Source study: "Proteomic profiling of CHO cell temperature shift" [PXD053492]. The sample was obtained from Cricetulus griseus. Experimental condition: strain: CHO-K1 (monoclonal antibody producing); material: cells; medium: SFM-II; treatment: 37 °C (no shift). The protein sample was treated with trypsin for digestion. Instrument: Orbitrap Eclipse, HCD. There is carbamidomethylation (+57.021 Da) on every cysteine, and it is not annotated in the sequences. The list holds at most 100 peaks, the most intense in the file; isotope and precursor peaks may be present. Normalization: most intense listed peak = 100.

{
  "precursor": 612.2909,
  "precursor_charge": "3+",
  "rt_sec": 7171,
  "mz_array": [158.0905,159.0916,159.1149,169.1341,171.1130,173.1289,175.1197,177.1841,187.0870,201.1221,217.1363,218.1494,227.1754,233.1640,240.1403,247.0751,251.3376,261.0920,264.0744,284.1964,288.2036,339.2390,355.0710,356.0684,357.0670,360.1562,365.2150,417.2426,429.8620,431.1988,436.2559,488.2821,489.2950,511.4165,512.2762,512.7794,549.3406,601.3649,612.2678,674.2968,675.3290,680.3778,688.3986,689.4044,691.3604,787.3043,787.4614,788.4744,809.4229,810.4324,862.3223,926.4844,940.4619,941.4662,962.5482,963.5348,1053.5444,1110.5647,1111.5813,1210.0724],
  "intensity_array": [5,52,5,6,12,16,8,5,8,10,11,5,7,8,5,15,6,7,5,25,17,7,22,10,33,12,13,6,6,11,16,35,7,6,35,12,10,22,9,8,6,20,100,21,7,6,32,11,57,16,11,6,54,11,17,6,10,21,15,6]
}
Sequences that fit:
1. MDLAGDSDGWVSLAELR (very high, 99%)
PTMs: none
Chemical formula: C78H123N21O28S
Monoisotopic mass: 1833.8567 Da
Explained intensity: 37%
Bonds covered: 11 of 16
Assigned peaks:
175.1197 → y(1)
288.2036 → y(2)
417.2426 → y(3)
488.2821 → y(4)
601.3649 → y(5)
688.3986 → y(6)
787.4614 → y(7)
247.0751 → b(2)
360.1562 → b(3)
431.1988 → b(4)
862.3223 → b(9)
158.0905 → y(1)-17
787.3043 → b(8)-18
159.0916 → imm. W
689.4044 → y(6) 13C
Likely co-fragmented peptide: LGLMEMIAFAK, charge 2, m/z 612.33; its peaks: b(2) 171.1130, y(2) 218.1494, b(3) 284.1964, y(3) 365.2150, y(4) 436.2559, y(5) 549.3406, y(6) 680.3778, y(7) 809.4229, y(8) 940.4619, y(9) 1053.5444, y(10) 1110.5647